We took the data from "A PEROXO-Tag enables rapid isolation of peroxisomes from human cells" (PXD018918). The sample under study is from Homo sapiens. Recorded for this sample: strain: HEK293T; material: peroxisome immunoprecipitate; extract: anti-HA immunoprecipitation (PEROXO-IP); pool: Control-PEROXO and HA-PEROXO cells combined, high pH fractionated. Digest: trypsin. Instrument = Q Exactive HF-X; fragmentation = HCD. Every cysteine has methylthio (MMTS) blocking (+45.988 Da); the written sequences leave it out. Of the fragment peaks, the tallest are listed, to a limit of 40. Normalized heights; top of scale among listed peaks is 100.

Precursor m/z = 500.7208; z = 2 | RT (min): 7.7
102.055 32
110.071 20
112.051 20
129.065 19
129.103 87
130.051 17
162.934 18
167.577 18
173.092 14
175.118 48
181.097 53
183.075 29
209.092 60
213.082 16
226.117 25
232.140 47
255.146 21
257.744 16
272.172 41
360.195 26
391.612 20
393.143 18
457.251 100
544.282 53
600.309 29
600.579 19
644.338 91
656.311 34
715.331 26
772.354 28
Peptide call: EPDDSPQGR
Confidence: 0.99
Modified residues: none
Chemical formula: C39H61N13O18
Backbone bonds with an ion: 5 of 8
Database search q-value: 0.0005
Organism: Homo sapiens
Observed mass: 999.427 Da
Order not fixed by the main ion series: E1-D4
Interpreted peaks: {"y4": 457.251, "b2-H2O": 209.092, "y5": 544.282, "y1": 175.118, "y2": 232.140, "a1": 102.055, "y3": 360.195}